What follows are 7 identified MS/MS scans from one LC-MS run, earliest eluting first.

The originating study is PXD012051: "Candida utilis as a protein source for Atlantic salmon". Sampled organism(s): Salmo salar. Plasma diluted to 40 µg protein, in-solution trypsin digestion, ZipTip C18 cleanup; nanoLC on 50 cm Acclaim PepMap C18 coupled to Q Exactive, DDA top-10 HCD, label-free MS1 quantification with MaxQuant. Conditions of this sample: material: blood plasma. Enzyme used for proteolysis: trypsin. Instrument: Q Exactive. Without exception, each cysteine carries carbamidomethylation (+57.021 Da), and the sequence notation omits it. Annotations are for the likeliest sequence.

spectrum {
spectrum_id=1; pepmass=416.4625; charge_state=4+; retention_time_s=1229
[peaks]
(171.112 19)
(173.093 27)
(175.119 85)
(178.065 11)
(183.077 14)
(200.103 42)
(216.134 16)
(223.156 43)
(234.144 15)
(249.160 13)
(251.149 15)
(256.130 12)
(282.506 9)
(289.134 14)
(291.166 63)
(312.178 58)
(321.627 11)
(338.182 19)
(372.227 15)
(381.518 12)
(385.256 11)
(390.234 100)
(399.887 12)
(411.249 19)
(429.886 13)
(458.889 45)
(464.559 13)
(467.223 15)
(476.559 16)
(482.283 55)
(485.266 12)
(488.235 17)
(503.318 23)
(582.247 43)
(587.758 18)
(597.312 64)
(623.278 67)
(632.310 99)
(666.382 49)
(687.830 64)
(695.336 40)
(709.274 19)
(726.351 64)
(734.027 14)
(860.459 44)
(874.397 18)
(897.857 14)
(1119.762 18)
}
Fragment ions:
y2 +SK 234.144
y3 +G 291.166
y4 +V 390.234
y5 +I 503.318
y6 +Y 666.382
y8 +GH 860.459
y11(2+) +CDK 632.310
y12(3+) +Q 464.559
y13(3+) +A 488.235
y2-H2O 216.134
y4-H2O 372.227
y12-NH3(2+) 687.830
Peptide call: VTAQCDKGHYIVGSK 0.99
Mods: only the fixed ones; Monoisotopic mass: 1661.8195 Da; Matched intensity: 35%

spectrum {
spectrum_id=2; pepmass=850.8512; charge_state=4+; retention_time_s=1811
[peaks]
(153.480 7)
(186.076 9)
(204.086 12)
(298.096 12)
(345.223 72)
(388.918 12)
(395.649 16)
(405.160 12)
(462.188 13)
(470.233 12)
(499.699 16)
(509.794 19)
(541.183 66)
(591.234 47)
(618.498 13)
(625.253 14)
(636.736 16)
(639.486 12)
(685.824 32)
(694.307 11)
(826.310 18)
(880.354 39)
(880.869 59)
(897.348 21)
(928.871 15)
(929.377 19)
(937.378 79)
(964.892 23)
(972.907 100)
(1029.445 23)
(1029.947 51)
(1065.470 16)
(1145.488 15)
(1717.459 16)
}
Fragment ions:
y3 +GLR 345.223
y11(2+) 685.824
y15(2+) 880.354
y16(2+) +N 937.378
y16(3+) 625.253
y17(2+) +A 972.907
y18(2+) +I 1029.445
b2 +HC 298.096
b4 +DQ 541.183
b7 +PST 826.310
b8 +A 897.348
b9(2+) +T 499.699
b11(2+) +NC 636.736
y16-NH3(2+) 928.871
y16-NH3(2+) 13C 929.377
y18(2+) 13C 1029.947
Peptide call: HCDQPSTATNCAIANGGCDHECQNNKDGLR 0.90
Mods: only the fixed ones; Monoisotopic mass: 3399.3834 Da; Matched intensity: 65%

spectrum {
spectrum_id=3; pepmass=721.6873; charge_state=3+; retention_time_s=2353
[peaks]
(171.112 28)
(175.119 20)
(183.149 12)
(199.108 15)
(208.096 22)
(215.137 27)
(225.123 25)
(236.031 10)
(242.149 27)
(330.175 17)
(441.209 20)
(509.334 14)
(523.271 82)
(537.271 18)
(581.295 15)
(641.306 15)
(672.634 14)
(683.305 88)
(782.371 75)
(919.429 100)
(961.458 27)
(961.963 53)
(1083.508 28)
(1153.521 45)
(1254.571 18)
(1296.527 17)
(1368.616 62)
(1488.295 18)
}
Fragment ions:
y1 +R 175.119
y4 +PHN 523.271
y5 +C 683.305
y6 +V 782.371
y7 +H 919.429
y9 +AY 1153.521
y10 +T 1254.571
y11 +N 1368.616
y16(2+) 961.458
y16(3+) 641.306
b2 +LQ 242.149
b2-NH3 225.123
b5-NH3 537.271
internal PT-CO 171.112
internal PT 199.108
internal QPTN 441.209
y16(2+) 13C 961.963
Peptide call: LQPTNQINTAYHVCPHNR 0.99
Mods: only the fixed ones; Monoisotopic mass: 2162.0440 Da; Matched intensity: 79%

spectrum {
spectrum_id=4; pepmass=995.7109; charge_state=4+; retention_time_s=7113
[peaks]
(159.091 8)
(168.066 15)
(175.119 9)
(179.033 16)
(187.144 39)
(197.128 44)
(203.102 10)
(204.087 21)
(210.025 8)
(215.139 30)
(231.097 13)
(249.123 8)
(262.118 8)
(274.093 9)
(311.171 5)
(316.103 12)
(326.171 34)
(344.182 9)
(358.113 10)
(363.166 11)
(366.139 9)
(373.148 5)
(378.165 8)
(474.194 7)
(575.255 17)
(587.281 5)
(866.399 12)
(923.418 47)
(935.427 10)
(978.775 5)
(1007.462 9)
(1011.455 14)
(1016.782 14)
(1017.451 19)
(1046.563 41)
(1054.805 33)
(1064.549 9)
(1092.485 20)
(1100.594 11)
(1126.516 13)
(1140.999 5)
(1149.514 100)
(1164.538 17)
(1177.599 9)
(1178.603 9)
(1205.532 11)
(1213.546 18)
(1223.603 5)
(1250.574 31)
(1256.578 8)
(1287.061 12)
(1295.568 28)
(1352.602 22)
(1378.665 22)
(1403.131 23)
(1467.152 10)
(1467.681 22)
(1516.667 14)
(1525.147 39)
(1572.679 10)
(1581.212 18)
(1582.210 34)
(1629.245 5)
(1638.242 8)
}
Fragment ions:
y1 +R 175.119
y6 866.399
y7 +G 923.418
y9 +PE 1149.514
y9(2+) 575.255
y10 +T 1250.574
y11 +K 1378.665
y17(2+) 1092.485
y20(2+) +YEN 1295.568
y22(3+) +TL 935.427
y23(2+) +E 1467.152
y24(3+) +D 1016.782
y25(2+) +L 1581.212
b2 +IT 215.139
b3 +E 344.182
y18-NH3(2+) 1140.999
y19-NH3(2+) 1205.532
y20-NH3(2+) 1287.061
y26-NH3(2+) 1629.245
b2-H2O 197.128
b3-H2O 326.171
b5-H2O 587.281
a2 187.144
internal TE-CO 203.102
internal TE 231.097
internal FT 249.123
internal FN 262.118
internal FNT 363.166
internal TEF 378.165
imm. W 159.091
Peptide call: ITEFNTLLDETLYENYCRNPDKTPEGPWCFTR 0.90
Mods: only the fixed ones; Monoisotopic mass: 3978.8193 Da; Matched intensity: 54%

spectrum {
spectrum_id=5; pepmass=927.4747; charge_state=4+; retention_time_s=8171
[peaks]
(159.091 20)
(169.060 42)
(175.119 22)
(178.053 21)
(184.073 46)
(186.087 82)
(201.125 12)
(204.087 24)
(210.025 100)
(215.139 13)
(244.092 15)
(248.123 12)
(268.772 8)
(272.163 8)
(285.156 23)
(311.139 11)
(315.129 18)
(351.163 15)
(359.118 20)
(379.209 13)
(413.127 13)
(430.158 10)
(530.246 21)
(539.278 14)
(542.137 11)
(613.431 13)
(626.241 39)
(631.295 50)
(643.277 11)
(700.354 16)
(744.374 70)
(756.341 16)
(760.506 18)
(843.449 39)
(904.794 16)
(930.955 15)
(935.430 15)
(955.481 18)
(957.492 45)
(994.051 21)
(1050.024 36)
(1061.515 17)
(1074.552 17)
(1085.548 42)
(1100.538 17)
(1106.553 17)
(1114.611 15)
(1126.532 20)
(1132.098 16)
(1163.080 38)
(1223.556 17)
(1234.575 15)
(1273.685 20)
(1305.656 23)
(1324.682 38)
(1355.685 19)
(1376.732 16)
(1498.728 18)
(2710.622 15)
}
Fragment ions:
y1 +R 175.119
y4 +HSM 530.246
y5 +T 631.295
y6 +I 744.374
y7 +V 843.449
y8 +N 957.492
y9 +Q 1085.548
y16(2+) 930.955
y18(2+) +TH 1050.024
y19(2+) +L 1106.553
y20(2+) +I 1163.080
y24(2+) 1355.685
b2 +AN 186.087
b3 +V 285.156
b6 +DNE 643.277
y19-CH4SO(2+) 1074.552
b2-NH3 169.060
b6-NH3 626.241
internal LT 215.139
internal NE 244.092
internal NEA 315.129
internal DNE 359.118
internal DNEA 430.158
Peptide call: ANVDNEALGLTGNIILTHADLTM(+15.99)DIQNVITHSMR 0.90
Mods: oxidation on M23; Monoisotopic mass: 3705.8454 Da; Matched intensity: 50%

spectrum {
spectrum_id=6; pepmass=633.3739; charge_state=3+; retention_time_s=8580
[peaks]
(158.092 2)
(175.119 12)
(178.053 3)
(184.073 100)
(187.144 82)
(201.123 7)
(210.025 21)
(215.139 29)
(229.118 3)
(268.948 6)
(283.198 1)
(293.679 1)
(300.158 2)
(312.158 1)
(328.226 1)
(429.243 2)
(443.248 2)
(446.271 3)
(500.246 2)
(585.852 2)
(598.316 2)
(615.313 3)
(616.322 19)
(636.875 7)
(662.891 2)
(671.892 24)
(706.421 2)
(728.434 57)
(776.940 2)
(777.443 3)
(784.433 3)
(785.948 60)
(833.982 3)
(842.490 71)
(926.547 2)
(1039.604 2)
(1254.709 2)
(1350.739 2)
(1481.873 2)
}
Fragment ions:
y1 +R 175.119
y4 +ATV 446.271
y10(2+) 585.852
y12(2+) +AT 671.892
y13(2+) +I 728.434
y14(2+) +D 785.948
y15(2+) +I 842.490
b2 +TL 215.139
b3 +I 328.226
b4 +D 443.248
y1-NH3 158.092
y4-NH3 429.243
y8-NH3 926.547
y11-NH3 1254.709
y12-H2O(2+) 662.891
y14-H2O(2+) 776.940
y15-NH3(2+) 833.982
a2 187.144
internal TV 201.123
internal ID 229.118
y14-H2O(2+) 13C 777.443
Peptide call: TLIDIATNIRDLIATVR 0.90
Mods: none; Monoisotopic mass: 1897.0997 Da; Matched intensity: 67%

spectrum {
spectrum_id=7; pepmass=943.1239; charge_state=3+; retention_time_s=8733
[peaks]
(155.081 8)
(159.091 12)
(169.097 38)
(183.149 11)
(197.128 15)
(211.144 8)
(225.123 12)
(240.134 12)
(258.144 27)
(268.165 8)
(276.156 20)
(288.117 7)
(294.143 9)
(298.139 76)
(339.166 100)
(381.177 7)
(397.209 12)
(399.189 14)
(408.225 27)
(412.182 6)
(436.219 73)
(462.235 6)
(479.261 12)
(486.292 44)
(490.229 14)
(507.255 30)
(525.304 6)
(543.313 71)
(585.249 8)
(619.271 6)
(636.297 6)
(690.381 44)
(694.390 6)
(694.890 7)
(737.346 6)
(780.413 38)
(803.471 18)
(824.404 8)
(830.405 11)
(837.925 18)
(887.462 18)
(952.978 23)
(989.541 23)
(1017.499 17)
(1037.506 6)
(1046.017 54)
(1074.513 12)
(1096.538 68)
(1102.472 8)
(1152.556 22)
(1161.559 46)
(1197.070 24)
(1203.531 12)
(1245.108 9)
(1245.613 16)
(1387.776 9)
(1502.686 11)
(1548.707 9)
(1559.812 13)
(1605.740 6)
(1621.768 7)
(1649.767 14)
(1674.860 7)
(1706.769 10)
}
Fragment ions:
y2 +EK 276.156
y4 +PL 486.292
y5 +G 543.313
y6 +F 690.381
y7 +L 803.471
y8 +W 989.541
y11 +RLE 1387.776
y11(2+) 694.390
y13 +GD 1559.812
y13(2+) 780.413
y14 +D 1674.860
y14(2+) 837.925
y15(2+) +V 887.462
y16(2+) +M 952.978
y17(2+) +E 1017.499
y18(2+) +G 1046.017
y19(2+) +T 1096.538
y22(2+) +PAE 1245.108
y22(3+) 830.405
b2 +(-17.03)-QL 225.123
b3 +N 339.166
b4 +P 436.219
b5 +A 507.255
b6 +E 636.297
b7 +T 737.346
y2-H2O 258.144
y5-H2O 525.304
y18-NH3(2+) 1037.506
y20-NH3(2+) 1152.556
b5-NH3 490.229
b6-NH3 619.271
a2 197.128
a4 408.225
a5 479.261
internal GP 155.081
internal PA 169.097
internal PL-CO 183.149
internal PL 211.144
internal GPL 268.165
internal ETG 288.117
internal PAE 298.139
internal GPLE 397.209
internal PAET 399.189
internal NPAE 412.182
internal PAETGE 585.249
imm. W 159.091
y11(2+) 13C 694.890
y22(2+) 13C 1245.613
Peptide call: (-17.03)-QLNPAETGEMVDGDRLEWLFGPLEK 0.99
Mods: cyclisation to pyroglutamate on the N-terminus; Monoisotopic mass: 2826.3534 Da; Matched intensity: 85%